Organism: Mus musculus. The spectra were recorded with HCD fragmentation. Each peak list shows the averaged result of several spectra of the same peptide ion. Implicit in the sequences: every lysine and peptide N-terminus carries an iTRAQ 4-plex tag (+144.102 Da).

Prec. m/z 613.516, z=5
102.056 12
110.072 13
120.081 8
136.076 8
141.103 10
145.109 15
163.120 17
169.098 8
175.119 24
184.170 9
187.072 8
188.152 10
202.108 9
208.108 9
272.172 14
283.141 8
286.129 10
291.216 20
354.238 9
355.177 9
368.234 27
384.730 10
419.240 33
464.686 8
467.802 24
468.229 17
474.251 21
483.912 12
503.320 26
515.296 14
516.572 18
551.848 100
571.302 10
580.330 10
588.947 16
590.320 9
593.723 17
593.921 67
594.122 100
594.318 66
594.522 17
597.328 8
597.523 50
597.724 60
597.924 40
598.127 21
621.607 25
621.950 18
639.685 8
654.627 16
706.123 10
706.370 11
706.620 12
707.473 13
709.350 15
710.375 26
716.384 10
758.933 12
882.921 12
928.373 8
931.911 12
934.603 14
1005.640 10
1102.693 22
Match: SSPVPRS(ph)PDREDGEEVPAGGILFKR
Estimated probability: 85%
Close rivals: none
Modified residues: phosphorylation on S7
Taxon: Mus musculus
Residues the ladder does not order: S1-V4, P5-R6, P8-D9, R10-D12, G13-E15, G19-I21, L22-K24
Assignments: 102.056 -> imm E, 120.081 -> imm F, 141.103 -> internal PA-CO, 145.109 -> intact tag, 169.098 -> internal PA, 175.119 -> y1, 187.072 -> internal GE, 283.141 -> internal PAGG, 354.238 -> y4++, 368.234 -> y9+++, 384.730 -> b6++, 419.240 -> b7-H3PO4++, 467.802 -> y7++, 468.229 -> b7++, 503.320 -> y8++, 515.296 -> b4, 516.572 -> b12+++, 551.848 -> y9++, 593.921 -> prec-H3PO4^5, 594.122 -> prec-H3PO4^5 13C, 594.318 -> prec-H3PO4^5 13C2, 594.522 -> prec-H3PO4^5 13C3, 621.607 -> b15+++, 621.950 -> b15+++ 13C, 639.685 -> y16+++, 654.627 -> b16+++, 707.473 -> y4, 710.375 -> y18+++, 758.933 -> y13++, 882.921 -> b15-H3PO4++, 931.911 -> b15++, 934.603 -> y7, 1005.640 -> y8, 1102.693 -> y9